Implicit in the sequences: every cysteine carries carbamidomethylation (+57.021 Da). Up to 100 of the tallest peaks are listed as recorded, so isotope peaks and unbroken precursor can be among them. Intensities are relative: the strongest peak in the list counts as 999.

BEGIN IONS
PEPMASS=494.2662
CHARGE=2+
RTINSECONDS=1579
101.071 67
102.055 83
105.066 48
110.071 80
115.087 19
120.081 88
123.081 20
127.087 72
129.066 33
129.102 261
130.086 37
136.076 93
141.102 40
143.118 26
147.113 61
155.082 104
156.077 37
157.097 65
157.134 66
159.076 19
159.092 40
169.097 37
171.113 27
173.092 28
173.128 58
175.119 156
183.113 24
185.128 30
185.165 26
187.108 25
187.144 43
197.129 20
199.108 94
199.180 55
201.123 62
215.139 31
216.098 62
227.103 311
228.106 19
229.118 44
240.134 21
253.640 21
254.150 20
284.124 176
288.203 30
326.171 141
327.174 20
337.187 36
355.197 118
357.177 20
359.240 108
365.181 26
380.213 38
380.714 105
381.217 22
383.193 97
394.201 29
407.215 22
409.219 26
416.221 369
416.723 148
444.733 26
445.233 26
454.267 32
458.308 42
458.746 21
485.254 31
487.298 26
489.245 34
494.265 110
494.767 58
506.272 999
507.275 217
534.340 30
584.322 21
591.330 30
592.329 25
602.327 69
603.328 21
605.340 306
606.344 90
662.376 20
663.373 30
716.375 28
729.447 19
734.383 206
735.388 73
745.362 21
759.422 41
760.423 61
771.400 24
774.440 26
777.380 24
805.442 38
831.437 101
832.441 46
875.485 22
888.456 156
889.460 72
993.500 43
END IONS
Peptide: VGPEVPAYR
Est. probability: 99%
Modified residues: none | Formula: C45H70N12O13 | Bond coverage: 7 of 8 | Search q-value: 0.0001
Annotation: 102.055: E immonium, 127.087: int. GP-CO, 129.102: a2, 136.076: Y immonium, 141.102: int. PA-CO, 155.082: int. GP, 157.097: b2, 169.097: int. PA, 175.119: y1, 197.129: int. VP, 199.108: int. PE-CO, 201.123: int. EV-CO, 227.103: int. PE, 228.106: int. PE isotope, 229.118: int. EV, 253.640: y4^2, 254.150: b3, 284.124: int. GPE, 326.171: int. PEV, 327.174: int. PEV isotope, 355.197: a4, 365.181: b4-H2O, 383.193: b4, 407.215: y7-H2O^2, 409.219: y3, 416.221: y7^2, 416.723: y7^2 isotope, 444.733: y8^2, 445.233: y8^2 isotope, 489.245: y4-NH3, 494.265: precursor^2, 494.767: precursor^2 isotope, 506.272: y4, 507.275: y4 isotope, 605.340: y5, 606.344: y5 isotope, 716.375: y6-H2O, 734.383: y6, 735.388: y6 isotope, 831.437: y7, 832.441: y7 isotope, 888.456: y8, 889.460: y8 isotope

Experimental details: Digestion was done with trypsin. MS2 spectra: HCD, acquired on Orbitrap Exploris 480.